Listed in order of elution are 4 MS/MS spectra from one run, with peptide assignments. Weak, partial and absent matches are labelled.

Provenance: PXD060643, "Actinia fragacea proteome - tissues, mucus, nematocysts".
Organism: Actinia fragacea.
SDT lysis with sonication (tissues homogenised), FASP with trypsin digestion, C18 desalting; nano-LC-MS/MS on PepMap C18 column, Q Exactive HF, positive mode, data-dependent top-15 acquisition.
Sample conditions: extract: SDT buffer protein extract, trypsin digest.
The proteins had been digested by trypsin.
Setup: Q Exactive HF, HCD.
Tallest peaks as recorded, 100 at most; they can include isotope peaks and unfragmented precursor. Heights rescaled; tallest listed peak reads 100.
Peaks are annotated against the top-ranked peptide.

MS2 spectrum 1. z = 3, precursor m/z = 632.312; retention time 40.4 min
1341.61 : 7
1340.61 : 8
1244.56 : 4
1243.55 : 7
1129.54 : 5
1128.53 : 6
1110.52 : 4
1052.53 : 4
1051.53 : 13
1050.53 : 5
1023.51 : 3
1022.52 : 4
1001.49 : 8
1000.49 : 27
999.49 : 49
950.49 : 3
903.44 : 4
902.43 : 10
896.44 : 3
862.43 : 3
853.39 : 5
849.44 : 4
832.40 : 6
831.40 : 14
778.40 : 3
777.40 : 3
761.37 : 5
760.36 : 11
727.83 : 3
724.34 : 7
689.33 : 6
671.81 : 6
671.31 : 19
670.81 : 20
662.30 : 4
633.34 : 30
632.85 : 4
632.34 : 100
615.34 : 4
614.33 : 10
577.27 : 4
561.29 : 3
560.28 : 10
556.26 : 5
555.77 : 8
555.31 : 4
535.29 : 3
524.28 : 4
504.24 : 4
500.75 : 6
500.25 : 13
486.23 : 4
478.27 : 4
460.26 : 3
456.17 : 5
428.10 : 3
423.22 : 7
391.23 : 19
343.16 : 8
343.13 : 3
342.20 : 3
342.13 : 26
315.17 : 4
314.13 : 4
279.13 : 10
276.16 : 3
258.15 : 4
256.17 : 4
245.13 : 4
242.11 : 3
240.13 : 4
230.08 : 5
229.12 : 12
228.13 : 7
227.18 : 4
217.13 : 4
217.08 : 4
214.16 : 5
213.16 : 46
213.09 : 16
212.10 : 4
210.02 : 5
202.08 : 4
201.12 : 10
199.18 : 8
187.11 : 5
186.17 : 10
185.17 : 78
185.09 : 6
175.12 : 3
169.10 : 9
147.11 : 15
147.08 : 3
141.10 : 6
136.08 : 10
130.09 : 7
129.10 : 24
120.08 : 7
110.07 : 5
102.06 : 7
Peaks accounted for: y1 (147.11), y2 (276.16), y3 (423.22), y4 (560.28), y6 (760.36), y7 (831.40), y8 (902.43), y9 (999.49), y9++ (500.25), y10 (1128.53), y11 (1243.55), y12 (1340.61), y12++ (670.81), y13++ (727.83), b2 (213.16), b5 (555.31), b8 (896.44), y1-H2O (129.10), y1-NH3 (130.09), y2-H2O (258.15), y10-H2O (1110.52), y10-H2O++ (555.77), a2 (185.17), internal-PA-CO (141.10), internal-PA (169.10), internal-PD-CO (185.09), internal-LL-CO (199.18), internal-LD-CO (201.12), internal-DN-CO (202.08), internal-NP (212.10), internal-PD (213.09), internal-LL (227.18), internal-LD (229.12), internal-DN (230.08), internal-PAA (240.13), internal-PDE (342.13), internal-LLD (342.20), internal-LDN (343.16), internal-NPDE (456.17), internal-PAAGE[Methyl]H (577.27), imm. E (102.06), imm. H (110.07), imm. F (120.08), a2 iso1 (186.17), b2 iso1 (214.16), internal-PDE iso1 (343.13), y9++ iso1 (500.75), y10-H2O++ iso1 (556.26), y4 iso1 (561.29), y12++ iso1 (671.31), y12++ iso2 (671.81), y6 iso1 (761.37), y7 iso1 (832.40), y8 iso1 (903.44), y9 iso1 (1000.49), y9 iso2 (1001.49), y10 iso1 (1129.54), y11 iso1 (1244.56), y12 iso1 (1341.61)
Best candidate: VLLDNPDEPAAGE[Methyl]HFEK
How sure: fair
Observed mass: 1893.914 Da

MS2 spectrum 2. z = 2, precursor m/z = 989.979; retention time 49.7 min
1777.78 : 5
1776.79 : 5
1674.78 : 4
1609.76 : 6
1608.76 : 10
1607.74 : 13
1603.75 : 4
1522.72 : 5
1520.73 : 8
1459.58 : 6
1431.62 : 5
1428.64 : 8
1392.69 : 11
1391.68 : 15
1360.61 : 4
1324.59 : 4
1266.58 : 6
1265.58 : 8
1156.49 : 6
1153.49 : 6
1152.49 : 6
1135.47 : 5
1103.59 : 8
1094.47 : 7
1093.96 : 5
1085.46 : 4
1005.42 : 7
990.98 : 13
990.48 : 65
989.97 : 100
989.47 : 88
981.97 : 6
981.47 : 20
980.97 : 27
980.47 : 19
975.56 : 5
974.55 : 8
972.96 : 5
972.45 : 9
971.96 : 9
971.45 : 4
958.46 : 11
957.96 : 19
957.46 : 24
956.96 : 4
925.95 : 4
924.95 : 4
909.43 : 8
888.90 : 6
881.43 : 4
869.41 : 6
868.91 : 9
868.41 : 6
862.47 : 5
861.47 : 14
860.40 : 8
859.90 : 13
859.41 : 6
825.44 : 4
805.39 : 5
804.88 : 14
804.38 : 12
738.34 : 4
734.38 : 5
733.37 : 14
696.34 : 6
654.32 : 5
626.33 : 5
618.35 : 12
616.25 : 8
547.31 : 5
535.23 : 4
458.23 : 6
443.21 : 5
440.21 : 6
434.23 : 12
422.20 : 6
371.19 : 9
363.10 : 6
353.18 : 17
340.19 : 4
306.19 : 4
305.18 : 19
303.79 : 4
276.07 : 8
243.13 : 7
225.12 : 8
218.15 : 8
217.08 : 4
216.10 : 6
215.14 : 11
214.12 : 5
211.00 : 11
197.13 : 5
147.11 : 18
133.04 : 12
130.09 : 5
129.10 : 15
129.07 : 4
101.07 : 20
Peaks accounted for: y1 (147.11), y2 (218.15), y3 (305.18), y4 (434.23), y5 (547.31), y6 (618.35), y7 (733.37), y8 (861.47), y9 (974.55), y10 (1103.59), y12 (1391.68), y12++ (696.34), y13 (1520.73), y14 (1607.74), y14++ (804.38), y15++ (868.41), y16++ (924.95), b2 (243.13), b3 (371.19), b4 (458.23), b11 (1360.61), y1-H2O (129.10), y1-NH3 (130.09), y15-H2O++ (859.41), y15-NH3++ (859.90), b2-H2O (225.12), b3-H2O (353.18), b4-H2O (440.21), a2 (215.14), precursor-H2O++ (980.47), precursor-NH3++ (980.97), precursor++ (989.47), internal-QS (216.10), internal-SE (217.08), imm. Q (101.07), imm. C(cam) (133.04), y3 iso1 (306.19), y7 iso1 (734.38), y14++ iso1 (804.88), y14++ iso2 (805.39), y15-NH3++ iso1 (860.40), y8 iso1 (862.47), y15++ iso1 (868.91), y15++ iso2 (869.41), y9 iso1 (975.56), precursor-NH3++ iso1 (981.47), precursor-NH3++ iso2 (981.97), precursor++ iso1 (989.97), precursor++ iso2 (990.48), precursor++ iso3 (990.98), y12 iso1 (1392.69), y14 iso1 (1608.76), y14 iso2 (1609.76)
Best candidate: ELQSEC[Carbamidomethyl]QELKDALESAK via the M+1 peak
How sure: firm
Mods: carbamidomethylation on C6
Chemical formula: C81H136N22O33S
Explained intensity: 72%
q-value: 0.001
Observed mass: 1977.943 Da (M+1 peak)

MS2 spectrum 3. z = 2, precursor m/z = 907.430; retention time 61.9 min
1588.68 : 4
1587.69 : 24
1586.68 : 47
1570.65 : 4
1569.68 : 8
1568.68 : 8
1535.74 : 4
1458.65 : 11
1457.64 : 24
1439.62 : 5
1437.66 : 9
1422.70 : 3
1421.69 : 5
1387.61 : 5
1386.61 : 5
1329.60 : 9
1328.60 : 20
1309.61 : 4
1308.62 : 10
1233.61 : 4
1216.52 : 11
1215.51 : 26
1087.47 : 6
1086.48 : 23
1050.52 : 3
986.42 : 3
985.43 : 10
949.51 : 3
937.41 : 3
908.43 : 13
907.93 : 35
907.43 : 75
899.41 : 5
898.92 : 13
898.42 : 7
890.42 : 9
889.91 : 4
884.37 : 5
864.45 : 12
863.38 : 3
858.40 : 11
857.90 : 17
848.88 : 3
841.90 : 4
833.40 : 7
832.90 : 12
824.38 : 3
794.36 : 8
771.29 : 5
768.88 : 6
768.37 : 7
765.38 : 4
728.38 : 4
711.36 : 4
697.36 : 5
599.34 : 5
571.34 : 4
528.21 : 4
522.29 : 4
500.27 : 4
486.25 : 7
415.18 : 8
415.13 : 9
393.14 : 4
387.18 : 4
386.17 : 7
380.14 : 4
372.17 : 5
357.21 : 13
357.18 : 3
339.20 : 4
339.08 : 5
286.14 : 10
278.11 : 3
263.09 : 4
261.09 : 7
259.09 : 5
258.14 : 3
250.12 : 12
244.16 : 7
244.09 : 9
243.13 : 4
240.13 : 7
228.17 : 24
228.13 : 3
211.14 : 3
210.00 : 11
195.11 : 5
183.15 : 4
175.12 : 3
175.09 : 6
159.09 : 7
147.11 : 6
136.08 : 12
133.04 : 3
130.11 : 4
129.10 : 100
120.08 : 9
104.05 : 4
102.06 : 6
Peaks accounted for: y3 (393.14), y6 (771.29), y7 (884.37), y8 (985.43), y9 (1086.48), y10 (1215.51), y11 (1328.60), y12 (1457.64), y13 (1586.68), y14++ (857.90), b2 (228.17), b3 (357.21), b4 (486.25), b5 (599.34), b6 (728.38), b9++ (522.29), b11 (1308.62), b12 (1421.69), b12++ (711.36), b13 (1535.74), b13++ (768.37), b14++ (832.90), y2-H2O (261.09), y12-H2O (1439.62), y13-H2O (1568.68), y14-H2O++ (848.88), b2-NH3 (211.14), b3-H2O (339.20), b14-NH3++ (824.38), a5 (571.34), precursor-H2O++ (898.42), precursor-NH3++ (898.92), precursor++ (907.43), internal-LN (228.13), internal-KE-H2O (240.13), internal-EL (243.13), internal-NE (244.09), internal-KE (258.14), internal-EE (259.09), internal-LNE (357.18), internal-EEL (372.17), internal-KEE (387.18), internal-KEEL (500.27), imm. E (102.06), imm. M (104.05), b13++ iso1 (768.88), y14++ iso1 (858.40), precursor++ iso1 (907.93), precursor++ iso2 (908.43), y10 iso1 (1216.52), y11 iso1 (1329.60), b12 iso1 (1422.70), y12 iso1 (1458.65), y13-H2O iso1 (1569.68), y13 iso1 (1587.69)
Best candidate: VKEELETTLNELNEM with a sodium ion in place of a proton (+21.982 Da); the site is not settled
How sure: good
Observed mass: 1812.845 Da

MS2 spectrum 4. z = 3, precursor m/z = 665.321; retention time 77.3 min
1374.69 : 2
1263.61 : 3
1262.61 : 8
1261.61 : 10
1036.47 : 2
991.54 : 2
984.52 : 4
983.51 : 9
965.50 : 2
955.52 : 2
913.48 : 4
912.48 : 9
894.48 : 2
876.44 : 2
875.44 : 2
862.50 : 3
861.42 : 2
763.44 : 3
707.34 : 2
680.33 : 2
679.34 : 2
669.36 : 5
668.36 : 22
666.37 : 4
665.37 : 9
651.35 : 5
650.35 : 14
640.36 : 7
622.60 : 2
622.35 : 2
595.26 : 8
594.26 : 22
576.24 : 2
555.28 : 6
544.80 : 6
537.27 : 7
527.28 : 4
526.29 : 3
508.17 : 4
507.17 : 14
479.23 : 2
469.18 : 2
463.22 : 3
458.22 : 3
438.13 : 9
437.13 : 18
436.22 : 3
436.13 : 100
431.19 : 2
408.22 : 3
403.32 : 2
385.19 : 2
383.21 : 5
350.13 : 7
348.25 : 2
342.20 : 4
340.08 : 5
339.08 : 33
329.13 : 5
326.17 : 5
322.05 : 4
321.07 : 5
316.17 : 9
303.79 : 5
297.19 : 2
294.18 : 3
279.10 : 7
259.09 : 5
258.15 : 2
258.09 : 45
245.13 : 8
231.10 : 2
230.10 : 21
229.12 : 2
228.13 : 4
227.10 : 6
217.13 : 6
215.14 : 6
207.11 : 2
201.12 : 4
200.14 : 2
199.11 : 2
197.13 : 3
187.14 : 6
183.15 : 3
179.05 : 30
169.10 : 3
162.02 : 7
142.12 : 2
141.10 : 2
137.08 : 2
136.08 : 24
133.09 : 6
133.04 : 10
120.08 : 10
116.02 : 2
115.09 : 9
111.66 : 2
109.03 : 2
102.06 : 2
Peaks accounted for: y1 (179.05), y2 (339.08), y3 (436.13), y4 (507.17), b2 (215.14), b5 (458.22), b6 (555.28), b7 (668.36), b9 (912.48), b10 (983.51), b12 (1261.61), b13 (1374.69), y2-H2O (321.07), b2-H2O (197.13), b3-H2O (326.17), b6-H2O (537.27), b7-H2O (650.35), b9-H2O (894.48), b10-H2O (965.50), a2 (187.14), a6 (527.28), a7 (640.36), a10 (955.52), internal-AP-CO (141.10), internal-AP (169.10), internal-DI-CO (201.12), internal-PF-CO (217.13), internal-DI (229.12), internal-PC[Carbamidomethyl]-CO (230.10), internal-TE (231.10), internal-PF (245.13), internal-PC[Carbamidomethyl] (258.09), internal-YD (279.10), internal-PFA (316.17), internal-APC[Carbamidomethyl] (329.13), internal-DIL (342.20), internal-AYD (350.13), internal-AYDI (463.22), internal-PFAY (479.23), internal-PFAYD (594.26), internal-PFAYDI (707.34), imm. E (102.06), imm. F (120.08), imm. C(cam) (133.04), imm. Y (136.08), imm. Y iso1 (137.08), internal-PC[Carbamidomethyl] iso1 (259.09), y2 iso1 (340.08), y3 iso1 (437.13), y4 iso1 (508.17), internal-PFAYD iso1 (595.26), b7-H2O iso1 (651.35), b7 iso1 (669.36), b9 iso1 (913.48), b10 iso1 (984.52), b12 iso1 (1262.61), b12 iso2 (1263.61)
Best candidate: ITEGGPLPFAYDILAPC[Carbamidomethyl]C[Carbamidomethyl]
How sure: firm
Mods: carbamidomethylation on C17 and carbamidomethylation on C18
Chemical formula: C90H136N20O27S2
Explained intensity: 80%
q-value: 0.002
Observed mass: 1992.941 Da